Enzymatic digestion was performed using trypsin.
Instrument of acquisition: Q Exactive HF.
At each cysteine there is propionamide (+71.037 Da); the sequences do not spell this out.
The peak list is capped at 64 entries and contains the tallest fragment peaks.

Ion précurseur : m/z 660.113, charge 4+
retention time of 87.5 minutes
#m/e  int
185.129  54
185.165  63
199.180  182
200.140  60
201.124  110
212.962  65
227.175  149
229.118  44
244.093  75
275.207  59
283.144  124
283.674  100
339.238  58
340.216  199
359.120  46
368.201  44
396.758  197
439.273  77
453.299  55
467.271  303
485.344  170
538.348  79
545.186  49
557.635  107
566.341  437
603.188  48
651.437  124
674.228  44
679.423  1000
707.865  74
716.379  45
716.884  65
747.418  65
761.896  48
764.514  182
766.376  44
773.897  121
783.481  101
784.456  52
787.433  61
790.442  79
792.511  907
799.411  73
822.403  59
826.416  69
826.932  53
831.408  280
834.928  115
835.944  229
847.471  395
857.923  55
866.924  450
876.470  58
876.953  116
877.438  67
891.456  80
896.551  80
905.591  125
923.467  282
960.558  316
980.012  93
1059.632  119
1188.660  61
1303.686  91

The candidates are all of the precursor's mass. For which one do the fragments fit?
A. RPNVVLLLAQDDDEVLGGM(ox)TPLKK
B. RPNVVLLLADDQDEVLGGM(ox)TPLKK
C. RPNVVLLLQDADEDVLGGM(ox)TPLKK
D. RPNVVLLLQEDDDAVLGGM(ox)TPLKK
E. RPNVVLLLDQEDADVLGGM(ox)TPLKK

(B)
Tally of matched b and y ions: 22 for A, 24 for B, 20 for C, 19 for D and 19 for E.

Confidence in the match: secure
Peak assignments: 185.129 [int. LA] | 199.180 [int. LL-CO] | 201.124 [int. EV-CO] | 227.175 [int. LL] | 229.118 [int. EV] | 244.093 [int. DQ] | 275.207 [y2] | 283.674 [b5^2] | 339.238 [int. PLK] | 340.216 [b6^2] | 359.120 [int. DDQ] | 368.201 [b3] | 396.758 [b7^2] | 453.299 [b8^2] | 467.271 [b4] | 485.344 [y4] | 538.348 [a5] | 566.341 [b5] | 679.423 [b6] | 707.865 [y13-NH3^2] | 716.379 [y13^2] | 716.884 [y13^2 iso1] | 764.514 [a7] | 773.897 [y14^2] | 790.442 [y7] | 792.511 [b7] | 799.411 [y15-CH4SO^2] | 822.403 [y15-H2O^2] | 831.408 [y15^2] | 834.928 [y16-CH4SO^2] | 847.471 [y8] | 857.923 [y16-H2O^2] | 866.924 [y16^2] | 896.551 [y9-CH4SO] | 905.591 [b8] | 923.467 [y17^2] | 960.558 [y9] | 980.012 [y18^2] | 1059.632 [y10] | 1188.660 [y11] | 1303.686 [y12]